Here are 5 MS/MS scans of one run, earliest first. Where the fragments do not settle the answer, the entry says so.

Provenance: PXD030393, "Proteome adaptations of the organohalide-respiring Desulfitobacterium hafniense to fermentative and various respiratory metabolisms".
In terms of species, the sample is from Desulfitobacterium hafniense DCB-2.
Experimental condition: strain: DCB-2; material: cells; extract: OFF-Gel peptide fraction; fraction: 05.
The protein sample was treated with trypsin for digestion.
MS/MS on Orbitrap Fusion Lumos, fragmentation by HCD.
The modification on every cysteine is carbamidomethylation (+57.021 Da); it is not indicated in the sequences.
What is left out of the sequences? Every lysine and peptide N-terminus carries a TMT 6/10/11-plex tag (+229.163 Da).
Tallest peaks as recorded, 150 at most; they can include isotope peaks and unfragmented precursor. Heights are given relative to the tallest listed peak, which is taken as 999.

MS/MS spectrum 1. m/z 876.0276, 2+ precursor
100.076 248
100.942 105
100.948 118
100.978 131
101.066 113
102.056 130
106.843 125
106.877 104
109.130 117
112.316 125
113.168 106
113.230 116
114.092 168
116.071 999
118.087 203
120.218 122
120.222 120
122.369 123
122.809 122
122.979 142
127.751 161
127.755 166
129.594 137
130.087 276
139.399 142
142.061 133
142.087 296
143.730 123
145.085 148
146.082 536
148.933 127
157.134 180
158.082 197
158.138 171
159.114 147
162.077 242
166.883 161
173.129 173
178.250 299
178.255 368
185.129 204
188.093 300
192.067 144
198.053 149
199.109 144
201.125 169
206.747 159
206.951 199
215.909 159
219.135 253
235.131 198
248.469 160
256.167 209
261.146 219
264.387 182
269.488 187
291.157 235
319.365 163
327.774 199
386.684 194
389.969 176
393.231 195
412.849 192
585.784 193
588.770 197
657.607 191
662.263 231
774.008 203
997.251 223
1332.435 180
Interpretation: no reliable match

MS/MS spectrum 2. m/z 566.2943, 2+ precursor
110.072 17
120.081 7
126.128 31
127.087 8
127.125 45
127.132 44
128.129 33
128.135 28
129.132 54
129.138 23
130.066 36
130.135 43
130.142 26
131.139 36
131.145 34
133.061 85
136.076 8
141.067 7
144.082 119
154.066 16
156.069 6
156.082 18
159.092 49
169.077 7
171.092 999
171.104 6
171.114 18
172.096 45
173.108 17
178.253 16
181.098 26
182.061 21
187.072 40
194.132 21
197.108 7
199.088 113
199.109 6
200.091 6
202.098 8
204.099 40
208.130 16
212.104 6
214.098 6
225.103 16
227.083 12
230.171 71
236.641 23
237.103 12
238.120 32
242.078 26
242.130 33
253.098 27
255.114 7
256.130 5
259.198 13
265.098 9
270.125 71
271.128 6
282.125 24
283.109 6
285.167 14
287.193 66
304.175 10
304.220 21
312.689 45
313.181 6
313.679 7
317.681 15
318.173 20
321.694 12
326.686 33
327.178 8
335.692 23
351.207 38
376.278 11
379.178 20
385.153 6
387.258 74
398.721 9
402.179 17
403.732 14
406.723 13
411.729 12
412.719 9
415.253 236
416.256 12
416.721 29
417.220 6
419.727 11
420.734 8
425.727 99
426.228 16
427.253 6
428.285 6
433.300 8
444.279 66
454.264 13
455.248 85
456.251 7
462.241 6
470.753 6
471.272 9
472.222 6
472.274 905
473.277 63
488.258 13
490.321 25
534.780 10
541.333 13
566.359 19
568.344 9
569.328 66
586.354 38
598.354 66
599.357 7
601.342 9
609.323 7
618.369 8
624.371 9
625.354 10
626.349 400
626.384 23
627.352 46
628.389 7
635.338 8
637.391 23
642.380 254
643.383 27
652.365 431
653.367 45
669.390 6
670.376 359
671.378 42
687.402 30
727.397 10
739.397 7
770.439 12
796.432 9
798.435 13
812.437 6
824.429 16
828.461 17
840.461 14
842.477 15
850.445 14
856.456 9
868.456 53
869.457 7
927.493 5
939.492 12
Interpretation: no confident match

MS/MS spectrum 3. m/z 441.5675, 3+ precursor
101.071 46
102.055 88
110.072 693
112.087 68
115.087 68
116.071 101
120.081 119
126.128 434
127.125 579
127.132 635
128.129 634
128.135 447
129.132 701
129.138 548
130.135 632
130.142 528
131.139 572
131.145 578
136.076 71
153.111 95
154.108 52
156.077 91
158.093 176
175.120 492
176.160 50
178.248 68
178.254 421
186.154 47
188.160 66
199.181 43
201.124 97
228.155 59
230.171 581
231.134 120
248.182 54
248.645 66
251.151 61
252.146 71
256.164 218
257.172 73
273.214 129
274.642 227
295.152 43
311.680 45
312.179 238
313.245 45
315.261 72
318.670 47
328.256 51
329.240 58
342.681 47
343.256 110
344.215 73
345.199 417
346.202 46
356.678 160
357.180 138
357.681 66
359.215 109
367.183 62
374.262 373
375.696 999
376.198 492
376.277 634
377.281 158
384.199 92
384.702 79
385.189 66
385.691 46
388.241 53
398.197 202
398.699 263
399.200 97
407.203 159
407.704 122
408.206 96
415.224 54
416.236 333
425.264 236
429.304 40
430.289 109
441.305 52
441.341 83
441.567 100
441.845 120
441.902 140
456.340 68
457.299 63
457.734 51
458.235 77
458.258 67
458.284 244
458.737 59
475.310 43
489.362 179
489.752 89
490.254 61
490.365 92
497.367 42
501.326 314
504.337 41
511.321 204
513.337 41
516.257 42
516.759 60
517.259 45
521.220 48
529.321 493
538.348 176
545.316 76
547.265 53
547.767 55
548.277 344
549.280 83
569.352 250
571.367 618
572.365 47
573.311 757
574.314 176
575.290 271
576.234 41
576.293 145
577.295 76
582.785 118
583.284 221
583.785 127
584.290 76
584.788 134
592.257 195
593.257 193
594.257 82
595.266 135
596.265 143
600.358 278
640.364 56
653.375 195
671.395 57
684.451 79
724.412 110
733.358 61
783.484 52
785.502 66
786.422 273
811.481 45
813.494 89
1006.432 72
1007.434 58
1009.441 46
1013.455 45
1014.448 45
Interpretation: not identified

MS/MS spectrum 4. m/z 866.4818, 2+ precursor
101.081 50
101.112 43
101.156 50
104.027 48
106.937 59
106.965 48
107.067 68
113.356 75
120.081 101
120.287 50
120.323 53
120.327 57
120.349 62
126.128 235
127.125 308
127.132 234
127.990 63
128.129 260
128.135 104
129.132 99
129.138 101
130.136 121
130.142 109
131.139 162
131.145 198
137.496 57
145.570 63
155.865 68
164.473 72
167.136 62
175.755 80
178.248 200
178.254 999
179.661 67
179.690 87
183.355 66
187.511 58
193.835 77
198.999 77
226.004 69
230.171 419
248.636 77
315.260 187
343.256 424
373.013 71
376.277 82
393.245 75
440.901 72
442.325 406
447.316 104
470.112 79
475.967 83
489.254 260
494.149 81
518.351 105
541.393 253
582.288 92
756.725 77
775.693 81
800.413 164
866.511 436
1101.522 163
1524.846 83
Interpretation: no reliable match

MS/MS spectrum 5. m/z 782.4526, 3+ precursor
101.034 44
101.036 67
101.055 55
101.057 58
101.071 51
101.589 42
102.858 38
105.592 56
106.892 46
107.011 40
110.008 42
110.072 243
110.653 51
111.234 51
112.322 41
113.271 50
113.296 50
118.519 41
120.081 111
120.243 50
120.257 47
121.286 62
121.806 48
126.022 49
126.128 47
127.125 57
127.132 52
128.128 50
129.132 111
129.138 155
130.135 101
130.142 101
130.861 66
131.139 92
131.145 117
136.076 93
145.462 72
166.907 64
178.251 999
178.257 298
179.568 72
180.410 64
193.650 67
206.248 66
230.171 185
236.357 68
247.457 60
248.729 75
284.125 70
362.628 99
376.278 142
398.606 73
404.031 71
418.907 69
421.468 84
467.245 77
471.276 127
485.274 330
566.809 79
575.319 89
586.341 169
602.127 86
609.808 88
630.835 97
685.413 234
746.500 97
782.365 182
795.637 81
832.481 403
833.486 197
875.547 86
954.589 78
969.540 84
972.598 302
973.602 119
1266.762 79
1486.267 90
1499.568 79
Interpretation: LDQVFHYQIPEGLSLK
Conf.: almost certain
Also possible: none in contention
Backbone bonds with an ion: 10 of 15 | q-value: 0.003
Marked peaks: {"376.278": "y1", "746.500": "y5", "875.547": "y6", "972.598": "y7", "586.341": "b3", "685.413": "b4", "832.481": "b5", "969.540": "b6", "485.274": "b6^2", "566.809": "b7^2", "630.835": "b8^2", "954.589": "y7-18", "284.125": "int(PEG)", "101.071": "imm(Q)", "110.072": "imm(H)", "120.081": "imm(F)", "136.076": "imm(Y)", "230.171": "cleaved tag", "126.128": "reporter ion", "127.125": "reporter ion", "127.132": "reporter ion", "128.128": "reporter ion", "129.132": "reporter ion", "129.138": "reporter ion", "130.135": "reporter ion", "130.142": "reporter ion", "131.139": "reporter ion", "131.145": "reporter ion", "833.486": "b5+i", "973.602": "y7+i"}